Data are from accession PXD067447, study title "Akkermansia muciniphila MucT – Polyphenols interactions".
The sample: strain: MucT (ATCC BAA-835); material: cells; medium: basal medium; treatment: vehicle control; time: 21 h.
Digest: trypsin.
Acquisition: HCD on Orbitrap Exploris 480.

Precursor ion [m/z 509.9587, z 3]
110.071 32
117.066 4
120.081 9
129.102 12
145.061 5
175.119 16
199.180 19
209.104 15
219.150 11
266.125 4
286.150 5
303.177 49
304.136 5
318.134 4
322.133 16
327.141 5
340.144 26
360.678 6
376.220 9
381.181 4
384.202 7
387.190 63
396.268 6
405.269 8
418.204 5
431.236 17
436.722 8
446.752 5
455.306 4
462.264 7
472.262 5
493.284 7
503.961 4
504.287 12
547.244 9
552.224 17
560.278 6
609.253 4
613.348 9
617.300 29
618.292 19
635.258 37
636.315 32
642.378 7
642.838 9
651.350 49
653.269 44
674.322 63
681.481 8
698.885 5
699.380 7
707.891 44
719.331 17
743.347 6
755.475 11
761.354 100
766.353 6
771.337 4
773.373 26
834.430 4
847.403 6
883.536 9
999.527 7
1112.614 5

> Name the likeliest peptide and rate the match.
{"LLGRIKQTAEDQR": 0.99}

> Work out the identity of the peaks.
175.119  y1
303.177  y2
418.204  y3
547.244  y4
719.331  y6
651.350  y11 2+
707.891  y12 2+
472.262  y12 3+
681.481  b6
405.269  b7 2+
613.348  b11 2+
286.150  y2-NH3
642.838  y11-NH3 2+
698.885  y12-H2O 2+
699.380  y12-NH3 2+
396.268  b7-H2O 2+
199.180  a2
504.287  parent-NH3 3+
455.306  int GRIK